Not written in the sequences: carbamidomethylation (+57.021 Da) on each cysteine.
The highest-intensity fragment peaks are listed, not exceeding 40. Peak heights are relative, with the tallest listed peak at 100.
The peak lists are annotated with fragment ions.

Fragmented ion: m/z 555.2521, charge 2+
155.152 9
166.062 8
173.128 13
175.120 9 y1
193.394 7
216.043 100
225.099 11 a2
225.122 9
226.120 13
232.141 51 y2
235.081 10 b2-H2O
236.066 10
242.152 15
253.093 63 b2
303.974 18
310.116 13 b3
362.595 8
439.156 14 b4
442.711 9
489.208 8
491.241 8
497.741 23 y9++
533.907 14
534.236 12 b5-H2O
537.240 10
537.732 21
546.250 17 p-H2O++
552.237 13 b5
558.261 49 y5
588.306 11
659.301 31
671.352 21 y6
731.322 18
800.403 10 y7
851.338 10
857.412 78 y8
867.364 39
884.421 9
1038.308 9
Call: DHGELPNDGR - 0.99
PTMs: none
Calculated monoisotopic mass: 1108.4897 Da
Precursor mass error: -0.1 ppm
Backbone bonds with an ion: 7 of 9
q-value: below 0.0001
Source protein: Neuronal cell adhesion molecule (NRCAM, A0A3Q1M3L7)
Measured neutral mass: 1108.490 Da
Residues whose order the peaks leave open: P6-D8

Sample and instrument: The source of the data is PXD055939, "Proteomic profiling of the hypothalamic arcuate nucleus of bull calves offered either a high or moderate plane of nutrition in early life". Sampled organism(s): Bos taurus. Sample details: material: hypothalamic arcuate nucleus. Proteins were digested with trypsin. For these measurements the instrument was Q Exactive HF and fragmentation was done by HCD.